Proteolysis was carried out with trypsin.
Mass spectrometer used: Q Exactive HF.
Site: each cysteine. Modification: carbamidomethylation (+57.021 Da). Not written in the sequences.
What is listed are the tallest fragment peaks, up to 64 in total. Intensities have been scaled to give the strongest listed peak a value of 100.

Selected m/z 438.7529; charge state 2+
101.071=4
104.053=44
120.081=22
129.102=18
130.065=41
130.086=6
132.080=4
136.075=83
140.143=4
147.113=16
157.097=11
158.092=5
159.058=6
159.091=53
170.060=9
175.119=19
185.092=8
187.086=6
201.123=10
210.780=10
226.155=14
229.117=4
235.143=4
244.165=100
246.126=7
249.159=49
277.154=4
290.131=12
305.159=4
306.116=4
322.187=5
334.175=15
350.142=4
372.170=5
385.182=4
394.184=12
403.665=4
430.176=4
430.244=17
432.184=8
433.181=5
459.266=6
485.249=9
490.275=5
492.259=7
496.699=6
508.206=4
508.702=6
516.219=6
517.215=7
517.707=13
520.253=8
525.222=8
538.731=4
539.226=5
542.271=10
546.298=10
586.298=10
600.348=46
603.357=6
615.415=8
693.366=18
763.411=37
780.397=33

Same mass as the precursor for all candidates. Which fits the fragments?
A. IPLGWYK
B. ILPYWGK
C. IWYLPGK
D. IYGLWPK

IYGLWPK, option D.

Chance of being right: 99%
Peaks accounted for:
129.102 y1-H2O
130.086 y1-NH3
136.075 immonium Y
147.113 y1
159.091 immonium W
226.155 y2-H2O
244.165 y2
249.159 a2
277.154 b2
334.175 b3
430.244 y3
520.253 int. YGLW
600.348 y5
763.411 y6